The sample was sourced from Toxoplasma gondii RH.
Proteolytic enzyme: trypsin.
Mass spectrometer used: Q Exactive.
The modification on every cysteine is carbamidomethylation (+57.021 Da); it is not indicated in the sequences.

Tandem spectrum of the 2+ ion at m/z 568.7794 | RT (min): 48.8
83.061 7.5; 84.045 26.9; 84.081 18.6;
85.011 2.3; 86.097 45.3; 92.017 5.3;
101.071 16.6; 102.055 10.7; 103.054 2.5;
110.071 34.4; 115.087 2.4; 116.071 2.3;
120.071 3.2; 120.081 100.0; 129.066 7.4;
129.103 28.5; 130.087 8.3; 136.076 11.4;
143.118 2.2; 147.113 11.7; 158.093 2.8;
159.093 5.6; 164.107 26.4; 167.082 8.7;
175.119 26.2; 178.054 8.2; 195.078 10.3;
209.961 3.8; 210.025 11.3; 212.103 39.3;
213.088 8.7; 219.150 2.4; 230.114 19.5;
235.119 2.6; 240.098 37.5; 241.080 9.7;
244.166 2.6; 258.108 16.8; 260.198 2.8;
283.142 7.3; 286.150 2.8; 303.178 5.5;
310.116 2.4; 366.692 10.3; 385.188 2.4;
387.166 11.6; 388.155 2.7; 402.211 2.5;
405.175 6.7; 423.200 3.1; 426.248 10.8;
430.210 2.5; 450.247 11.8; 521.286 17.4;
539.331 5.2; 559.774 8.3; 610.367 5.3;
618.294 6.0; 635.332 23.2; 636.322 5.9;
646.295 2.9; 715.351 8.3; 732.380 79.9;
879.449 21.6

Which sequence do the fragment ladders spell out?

The precursor is at m/z 568.7794, its charge is 2+, and its neutral mass is 1135.544 Da.

Take water plus a proton (19.018) as the start and read the y series from the C-terminus:
y1 175.119: +156.101 = R
y2 303.178: +128.059 = Q
y3 450.247: +147.069 = F
y4 521.286: +71.039 = A
y5 635.332: +114.046 = N
y6 732.380: +97.048 = P
y7 879.449: +147.069 = F
MH+ - last y ion: 257.10 = a gap that fits A + W, or C(+57.02) + P, or E + Q (order open)

b-ion series, N-terminus onward, starting at 1.007 (a proton):
b2 258.108: +257.101 = a gap that fits A + W, or C(+57.02) + P, or E + Q (order open)
b3 405.175: +147.067 = F

So far the sequence reads [257.101 Da]FPNAFQR, with masses in place of the unread parts.

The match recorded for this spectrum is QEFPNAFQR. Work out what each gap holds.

257.101 Da is QE, whose residues add up to 257.101.
Total: 1135.541 Da calculated, 1135.544 Da from the precursor.

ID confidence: 99%
Annotation: immonium E-18 = 84.045, a(1) = 101.071, immonium E = 102.055, immonium F = 120.081, y(1)-17 = 158.093, y(1) = 175.119, internal PN = 212.103, a(2) = 230.114, b(2)-18 = 240.098, b(2)-17 = 241.080, b(2) = 258.108, internal PNA = 283.142, y(2)-17 = 286.150, y(2) = 303.178, y(6)^2+ = 366.692, b(3)-18 = 387.166, b(3)-17 = 388.155, b(3) = 405.175, internal FPNA = 430.210, y(3) = 450.247, y(4) = 521.286, prec-18^2+ = 559.774, y(5)-17 = 618.294, y(5) = 635.332, y(6)-17 = 715.351, y(6) = 732.380, y(7) = 879.449